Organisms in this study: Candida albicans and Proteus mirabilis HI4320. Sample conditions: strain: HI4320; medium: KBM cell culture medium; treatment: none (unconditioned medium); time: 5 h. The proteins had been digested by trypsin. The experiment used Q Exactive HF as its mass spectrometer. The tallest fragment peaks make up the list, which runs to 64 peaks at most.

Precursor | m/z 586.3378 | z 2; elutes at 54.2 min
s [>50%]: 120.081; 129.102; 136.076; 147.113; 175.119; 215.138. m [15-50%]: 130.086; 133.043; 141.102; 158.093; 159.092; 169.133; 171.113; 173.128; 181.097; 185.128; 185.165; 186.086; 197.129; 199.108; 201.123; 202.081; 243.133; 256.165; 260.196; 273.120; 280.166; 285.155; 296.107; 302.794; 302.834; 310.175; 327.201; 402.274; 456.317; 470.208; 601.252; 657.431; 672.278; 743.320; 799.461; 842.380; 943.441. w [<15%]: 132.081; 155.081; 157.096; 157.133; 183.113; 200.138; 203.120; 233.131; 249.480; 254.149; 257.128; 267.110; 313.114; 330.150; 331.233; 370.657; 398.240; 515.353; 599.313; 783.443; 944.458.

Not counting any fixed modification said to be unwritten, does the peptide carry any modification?
No modification to report.

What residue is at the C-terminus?
K = lysine.

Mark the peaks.
147.113  y1
260.196  y2
331.233  y3
402.274  y4
515.353  y5
657.431  y7
243.133  b2
129.102  y1-H2O
130.086  y1-NH3
215.138  a2
256.165  AAL internal
273.120  SNA internal
327.201  AAAL internal

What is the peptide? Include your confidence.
{"LESNAAALAAIK": "high"}

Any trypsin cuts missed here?
Count: 0.

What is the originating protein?
Enolase (eno, B4EUF7, Proteus mirabilis), residues 216 to 227.

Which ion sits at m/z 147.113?
m/z 147.113 = y1; the last residue (K), charge 1+.

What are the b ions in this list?
b2.